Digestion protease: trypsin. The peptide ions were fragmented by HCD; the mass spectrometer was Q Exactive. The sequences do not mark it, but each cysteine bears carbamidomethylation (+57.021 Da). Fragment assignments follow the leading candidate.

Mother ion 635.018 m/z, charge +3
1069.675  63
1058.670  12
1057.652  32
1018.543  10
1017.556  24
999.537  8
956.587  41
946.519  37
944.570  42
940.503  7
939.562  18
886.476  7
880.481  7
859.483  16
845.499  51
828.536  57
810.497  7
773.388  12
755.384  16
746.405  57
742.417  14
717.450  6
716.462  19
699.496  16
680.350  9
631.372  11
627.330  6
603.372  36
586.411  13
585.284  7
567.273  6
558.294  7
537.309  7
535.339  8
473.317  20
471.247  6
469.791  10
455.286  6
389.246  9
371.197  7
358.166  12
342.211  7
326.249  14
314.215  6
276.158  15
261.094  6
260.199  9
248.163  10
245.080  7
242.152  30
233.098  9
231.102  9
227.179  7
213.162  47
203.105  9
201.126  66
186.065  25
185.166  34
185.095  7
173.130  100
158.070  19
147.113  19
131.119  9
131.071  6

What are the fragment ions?
147.11 [y1], 233.10 [a2], 261.09 [b2], 276.16 [y2], 389.25 [y3], 585.28 [b5-H2O], 631.37 [y5], 746.41 [y6], 755.38 [b7-H2O], 773.39 [b7], 859.48 [y7], 886.48 [b8], 940.50 [b9-NH3], 946.52 [y8], 999.54 [y9-H2O], 1017.56 [y9]

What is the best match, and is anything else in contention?
#1 EMLQTLGLASIDELIEK (prob. 0.99)

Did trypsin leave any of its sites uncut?
No missed cleavages.